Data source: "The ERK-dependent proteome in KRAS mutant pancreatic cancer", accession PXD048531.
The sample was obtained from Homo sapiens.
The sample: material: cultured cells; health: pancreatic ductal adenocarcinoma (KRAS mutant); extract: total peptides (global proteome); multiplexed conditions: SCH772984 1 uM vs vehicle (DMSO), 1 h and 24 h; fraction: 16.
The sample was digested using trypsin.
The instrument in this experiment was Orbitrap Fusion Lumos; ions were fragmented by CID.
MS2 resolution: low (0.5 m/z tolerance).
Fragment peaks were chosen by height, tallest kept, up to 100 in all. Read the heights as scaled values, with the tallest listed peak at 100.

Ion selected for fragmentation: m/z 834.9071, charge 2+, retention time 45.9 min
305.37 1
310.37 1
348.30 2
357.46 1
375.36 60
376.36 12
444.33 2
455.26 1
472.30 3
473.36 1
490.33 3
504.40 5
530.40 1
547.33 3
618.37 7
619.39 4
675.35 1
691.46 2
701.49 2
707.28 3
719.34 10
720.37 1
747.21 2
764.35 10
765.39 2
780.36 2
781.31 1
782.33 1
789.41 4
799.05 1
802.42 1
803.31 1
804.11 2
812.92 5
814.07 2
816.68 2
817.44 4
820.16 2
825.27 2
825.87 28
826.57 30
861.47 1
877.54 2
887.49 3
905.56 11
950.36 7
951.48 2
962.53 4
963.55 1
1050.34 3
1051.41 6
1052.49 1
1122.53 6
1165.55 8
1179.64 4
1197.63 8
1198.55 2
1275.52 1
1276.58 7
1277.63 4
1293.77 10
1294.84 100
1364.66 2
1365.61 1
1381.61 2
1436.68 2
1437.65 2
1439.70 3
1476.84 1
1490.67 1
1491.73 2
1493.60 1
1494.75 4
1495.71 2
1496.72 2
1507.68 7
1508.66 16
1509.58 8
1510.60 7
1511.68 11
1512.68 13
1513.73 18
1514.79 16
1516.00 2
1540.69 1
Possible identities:
- [TMTpro]-AQNTWGC[Carbamidomethyl]GN[Deamidated]SLR 99%
Modifications: a TMTpro tag on the N-terminus, carbamidomethylation on C7 and deamidation on N9
Molecular formula: C63[13C]7H110N20[15N]2O23S
Matched intensity: 57%
Bonds covered: 10 of 11
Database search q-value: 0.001
Species: Homo sapiens
Neutral mass: 1667.800 Da
Assignments: 1294.84 -> b9+, 375.36 -> y3+, 825.87 -> p-H2O++, 905.56 -> b5+, 719.34 -> b4+, 764.35 -> y7+, 1293.77 -> y11+, 1165.55 -> y10+, 618.37 -> b3+, 950.36 -> y8+, 1051.41 -> y9+, 1122.53 -> b7+, 504.40 -> b2+, 1179.64 -> b8+, 962.53 -> b6+, 1494.75 -> b11+, 547.33 -> y5+, 490.33 -> y4+, 472.30 -> y4-H2O+, 887.49 -> b5-H2O+, 707.28 -> y6+, 1364.66 -> b10-NH3+, 877.54 -> a5+, 1495.71 -> b11+ isotope, 765.39 -> y7+ isotope, 951.48 -> y8+ isotope, 1052.49 -> y9+ isotope, 720.37 -> b4+ isotope, 1365.61 -> b10-NH3+ isotope, 963.55 -> b6+ isotope